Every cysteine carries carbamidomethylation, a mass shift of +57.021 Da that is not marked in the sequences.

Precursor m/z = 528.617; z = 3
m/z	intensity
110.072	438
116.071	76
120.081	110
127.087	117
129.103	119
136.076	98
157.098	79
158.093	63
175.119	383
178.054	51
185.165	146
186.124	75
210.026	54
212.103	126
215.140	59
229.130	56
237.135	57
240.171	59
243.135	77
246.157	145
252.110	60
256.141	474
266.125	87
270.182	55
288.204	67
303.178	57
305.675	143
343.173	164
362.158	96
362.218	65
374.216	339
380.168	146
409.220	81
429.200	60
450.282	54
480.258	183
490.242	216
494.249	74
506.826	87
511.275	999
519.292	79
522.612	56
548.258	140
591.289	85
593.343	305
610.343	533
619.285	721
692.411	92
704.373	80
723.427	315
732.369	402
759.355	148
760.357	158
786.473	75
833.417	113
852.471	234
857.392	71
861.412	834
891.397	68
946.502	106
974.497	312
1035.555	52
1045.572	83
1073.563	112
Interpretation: RADFELELVHQAR - near certain, 99%
Modified residues: none
Molecular formula: C69H110N22O21
Calculated mass: 1582.8216 Da
Bonds covered: 10 of 12
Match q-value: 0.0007
Protein: Putative Gamma-glutamyl-gamma-aminobutyrate hydrolase (NITINOP_1090, A0A0S4KNN0)
Protein positions: 94-106
Organism: Candidatus Nitrospira
Peak labels:
Imm-H 110.072
Imm-F 120.081
y1-NH3 158.093
y1 175.119
internal EL-CO 215.140
y2-NH3 229.130
internal VH 237.135
internal EL 243.135
y2 246.157
y4^2 256.141
internal HQ 266.125
y5^2 305.675
b3 343.173
y6^2 362.218
y3 374.216
b4 490.242
y4-NH3 494.249
y4 511.275
precursor-H2O^3 522.612
a5 591.289
y5 610.343
b5 619.285
a6 704.373
y6 723.427
b6 732.369
a7 833.417
y7 852.471
b7 861.412
a8 946.502
b8 974.497
a9 1045.572
b9 1073.563

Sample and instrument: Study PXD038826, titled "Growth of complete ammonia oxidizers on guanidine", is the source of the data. The sample was sourced from Candidatus Nitrospira inopinata. The proteins had been digested by trypsin. Instrument and fragmentation method: Q Exactive HF, HCD.